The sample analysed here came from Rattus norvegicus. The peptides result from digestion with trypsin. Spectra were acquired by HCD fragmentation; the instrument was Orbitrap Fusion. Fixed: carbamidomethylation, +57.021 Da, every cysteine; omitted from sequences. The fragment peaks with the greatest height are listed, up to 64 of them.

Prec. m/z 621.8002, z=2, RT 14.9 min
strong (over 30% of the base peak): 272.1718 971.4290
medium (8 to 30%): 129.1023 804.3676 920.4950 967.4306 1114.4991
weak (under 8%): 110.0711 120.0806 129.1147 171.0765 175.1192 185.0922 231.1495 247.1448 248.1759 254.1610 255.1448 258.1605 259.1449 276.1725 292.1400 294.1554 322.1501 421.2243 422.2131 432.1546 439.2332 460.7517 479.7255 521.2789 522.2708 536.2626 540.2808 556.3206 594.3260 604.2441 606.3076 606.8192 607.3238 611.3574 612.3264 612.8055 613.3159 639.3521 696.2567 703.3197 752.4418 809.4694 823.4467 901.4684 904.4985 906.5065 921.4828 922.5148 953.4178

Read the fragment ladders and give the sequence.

In neutral form, the 2+ precursor at m/z 621.8002 has a mass of 1241.586 Da.

With water plus a proton (19.018) as the starting point, the y ladder from the C-terminus reads:
y1 175.1192: +156.1014 = R
y2 272.1718: +97.0526 = P
y ion 703.3197: +431.1479 = residues left unassigned
y ion 804.3676: +101.0479 = T
y ion 967.4306: +163.0630 = Y
y ion 1114.4991: +147.0685 = F
What remains between the final y ion and the whole peptide (MH+)? 128.09 = K

b series, read from the N-terminus, starting from a proton (1.007):
b2 276.1725: +275.1652 = a gap that could be F + K
b3 439.2332: +163.0607 = Y
b4 540.2808: +101.0476 = T
b5 639.3521: +99.0713 = V
b ion 971.4290: +332.0769 = residues left unassigned
Going from the last b ion to the whole peptide (MH+ minus water): 253.15 = a gap that could be P + R

Putting the steps together: KFYTV[332.0769 Da]PR. This is not a full sequence.

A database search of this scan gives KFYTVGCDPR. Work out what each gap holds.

332.0769 Da is GC(cam)D, whose residues add up to 332.079.
Peptide mass: 1241.586 Da (calculated).

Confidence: 99%
Peak assignments: 175.1192 is y1; 272.1718 is y2; 703.3197 is y6; 804.3676 is y7; 967.4306 is y8; 1114.4991 is y9; 276.1725 is b2; 439.2332 is b3; 540.2808 is b4; 639.3521 is b5; 971.4290 is b8; 254.1610 is y2-H2O; 255.1448 is y2-NH3; 258.1605 is b2-H2O; 259.1449 is b2-NH3; 421.2243 is b3-H2O; 522.2708 is b4-H2O; 953.4178 is b8-H2O; 248.1759 is a2; 611.3574 is a5; 432.1546 is internal VGCD; 120.0806 is Imm-F; 129.1147 is Imm-R